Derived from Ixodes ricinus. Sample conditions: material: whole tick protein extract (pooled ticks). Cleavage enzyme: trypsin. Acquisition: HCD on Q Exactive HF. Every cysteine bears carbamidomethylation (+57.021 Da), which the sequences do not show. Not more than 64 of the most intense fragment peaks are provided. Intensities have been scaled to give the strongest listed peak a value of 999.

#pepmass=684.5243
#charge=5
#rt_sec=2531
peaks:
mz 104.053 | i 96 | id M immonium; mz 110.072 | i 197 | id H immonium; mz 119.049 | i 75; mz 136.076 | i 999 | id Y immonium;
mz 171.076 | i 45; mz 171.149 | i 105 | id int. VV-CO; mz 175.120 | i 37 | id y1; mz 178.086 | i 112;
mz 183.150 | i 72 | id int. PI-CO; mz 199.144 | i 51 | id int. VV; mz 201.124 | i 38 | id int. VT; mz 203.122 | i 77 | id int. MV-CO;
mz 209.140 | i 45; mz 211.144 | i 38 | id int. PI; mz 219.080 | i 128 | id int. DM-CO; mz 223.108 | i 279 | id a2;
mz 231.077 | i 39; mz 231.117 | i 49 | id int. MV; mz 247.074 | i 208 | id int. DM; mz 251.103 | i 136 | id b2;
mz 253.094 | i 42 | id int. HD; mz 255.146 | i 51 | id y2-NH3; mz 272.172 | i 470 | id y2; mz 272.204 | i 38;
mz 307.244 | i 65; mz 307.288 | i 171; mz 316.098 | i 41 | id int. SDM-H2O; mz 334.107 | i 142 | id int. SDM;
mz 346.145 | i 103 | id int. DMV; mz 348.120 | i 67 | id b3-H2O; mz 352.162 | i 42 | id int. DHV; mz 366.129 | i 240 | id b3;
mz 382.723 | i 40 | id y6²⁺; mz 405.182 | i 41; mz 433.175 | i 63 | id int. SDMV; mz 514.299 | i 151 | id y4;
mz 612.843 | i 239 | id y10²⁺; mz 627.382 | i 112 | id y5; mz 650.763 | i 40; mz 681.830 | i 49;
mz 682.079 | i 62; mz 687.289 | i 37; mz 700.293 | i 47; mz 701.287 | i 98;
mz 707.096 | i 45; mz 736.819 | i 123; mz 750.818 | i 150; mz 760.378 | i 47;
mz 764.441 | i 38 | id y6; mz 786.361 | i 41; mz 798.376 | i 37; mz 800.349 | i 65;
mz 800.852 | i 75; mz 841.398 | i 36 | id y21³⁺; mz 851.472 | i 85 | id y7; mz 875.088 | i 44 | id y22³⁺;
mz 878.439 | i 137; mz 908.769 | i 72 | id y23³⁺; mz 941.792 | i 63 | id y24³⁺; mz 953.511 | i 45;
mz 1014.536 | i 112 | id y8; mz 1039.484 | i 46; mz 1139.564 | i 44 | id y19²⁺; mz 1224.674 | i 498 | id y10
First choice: YSDMVVTTEDGHSFHHDHVPIYSHLLEPR
Reliability: 99%
Precursor mass error: +0.4 ppm
Matched intensity: 75%
Order not fixed by the main ion series: Y1-S2, M4-V5, E9-D10, G11-V19, P20-I21, L26-E27